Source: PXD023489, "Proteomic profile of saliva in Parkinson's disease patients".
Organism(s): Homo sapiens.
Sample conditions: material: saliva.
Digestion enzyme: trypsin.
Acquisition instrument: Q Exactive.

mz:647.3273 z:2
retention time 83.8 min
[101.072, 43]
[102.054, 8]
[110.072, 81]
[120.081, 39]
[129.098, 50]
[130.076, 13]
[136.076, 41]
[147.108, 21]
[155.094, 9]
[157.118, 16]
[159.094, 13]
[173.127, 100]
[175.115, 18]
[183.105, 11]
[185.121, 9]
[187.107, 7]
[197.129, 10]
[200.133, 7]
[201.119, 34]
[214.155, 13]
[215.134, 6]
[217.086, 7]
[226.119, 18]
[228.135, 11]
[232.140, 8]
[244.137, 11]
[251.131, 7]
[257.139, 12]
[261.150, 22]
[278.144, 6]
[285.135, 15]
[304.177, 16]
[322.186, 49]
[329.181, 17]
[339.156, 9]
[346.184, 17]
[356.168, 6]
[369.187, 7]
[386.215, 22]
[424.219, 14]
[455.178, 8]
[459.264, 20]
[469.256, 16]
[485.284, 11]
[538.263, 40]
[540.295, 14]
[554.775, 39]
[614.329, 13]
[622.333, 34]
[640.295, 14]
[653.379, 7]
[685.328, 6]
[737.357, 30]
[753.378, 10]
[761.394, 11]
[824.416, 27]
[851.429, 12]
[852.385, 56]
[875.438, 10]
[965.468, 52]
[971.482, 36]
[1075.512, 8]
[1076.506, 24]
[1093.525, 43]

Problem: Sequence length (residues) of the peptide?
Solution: The peptide is 11 residues long.

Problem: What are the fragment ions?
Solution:
  232.14 y2 +GR
  346.18 y3 +N
  459.26 y4 +L
  622.33 y5 +Y
  737.36 y6 +D
  369.19 y6^2
  852.39 y7 +D
  965.47 y8 +L
  1093.53 y9 +Q
  329.18 b3 +TVQ
  1075.51 y9-H2O
  1076.51 y9-NH3
  538.26 y9-H2O^2
  173.13 a2
  101.07 Imm-Q
  136.08 Imm-Y

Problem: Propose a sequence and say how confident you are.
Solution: TVQLDDYLNGR, high

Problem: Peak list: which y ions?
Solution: y2, y3, y4, y5, y6, y7, y8 and y9.